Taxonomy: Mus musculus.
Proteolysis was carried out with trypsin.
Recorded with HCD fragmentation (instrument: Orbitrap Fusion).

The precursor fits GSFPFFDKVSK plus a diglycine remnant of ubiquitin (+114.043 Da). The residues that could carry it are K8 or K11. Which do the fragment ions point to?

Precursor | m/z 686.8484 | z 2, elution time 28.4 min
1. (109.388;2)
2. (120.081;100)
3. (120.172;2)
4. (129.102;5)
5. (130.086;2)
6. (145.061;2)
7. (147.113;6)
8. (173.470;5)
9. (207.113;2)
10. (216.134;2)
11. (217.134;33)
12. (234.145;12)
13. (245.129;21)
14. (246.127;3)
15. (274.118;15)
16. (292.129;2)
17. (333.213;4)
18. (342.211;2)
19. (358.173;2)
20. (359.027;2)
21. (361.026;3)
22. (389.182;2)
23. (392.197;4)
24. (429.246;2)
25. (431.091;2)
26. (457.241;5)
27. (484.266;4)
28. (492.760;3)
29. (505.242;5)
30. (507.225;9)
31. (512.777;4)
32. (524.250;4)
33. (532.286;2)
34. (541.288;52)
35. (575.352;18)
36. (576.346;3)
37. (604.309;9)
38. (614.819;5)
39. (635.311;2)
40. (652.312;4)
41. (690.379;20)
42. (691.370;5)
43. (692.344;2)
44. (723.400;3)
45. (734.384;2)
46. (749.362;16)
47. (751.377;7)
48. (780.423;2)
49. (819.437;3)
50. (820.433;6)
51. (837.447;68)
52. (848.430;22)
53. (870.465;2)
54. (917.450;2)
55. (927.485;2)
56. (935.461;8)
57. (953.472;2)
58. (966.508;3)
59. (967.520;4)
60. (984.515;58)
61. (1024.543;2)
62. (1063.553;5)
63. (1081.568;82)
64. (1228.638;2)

The peptide is GSFPFFDK[GG]VSK; the site is K8. The site that agrees with y1 at 147.113, y2 at 234.145 and y3 at 333.213 is K8 and not K11.

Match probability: 99%
Labelled peaks:
* 120.081 = imm(F)
* 129.102 = y1-H2O
* 130.086 = y1-NH3
* 145.061 = b2
* 147.113 = y1
* 216.134 = y2-H2O
* 217.134 = int FP-CO
* 234.145 = y2
* 245.129 = int FP
* 274.118 = b3-H2O
* 292.129 = b3
* 333.213 = y3
* 342.211 = int K[GG]V
* 358.173 = int DK[GG]
* 389.182 = b4
* 392.197 = int FPF
* 429.246 = int K[GG]VS
* 457.241 = int DK[GG]V
* 492.760 = y7++
* 505.242 = int FDK[GG]
* 507.225 = int PFFD
* 532.286 = y8-H2O++
* 541.288 = y8++
* 575.352 = y4
* 604.309 = int FDK[GG]V
* 614.819 = y9++
* 652.312 = int FFDK[GG]
* 690.379 = y5
* 749.362 = int PFFDK[GG]
* 819.437 = y6-H2O
* 837.447 = y6
* 848.430 = int PFFDK[GG]V
* 966.508 = y7-H2O
* 984.515 = y7
* 1063.553 = y8-H2O
* 1081.568 = y8
* 1228.638 = y9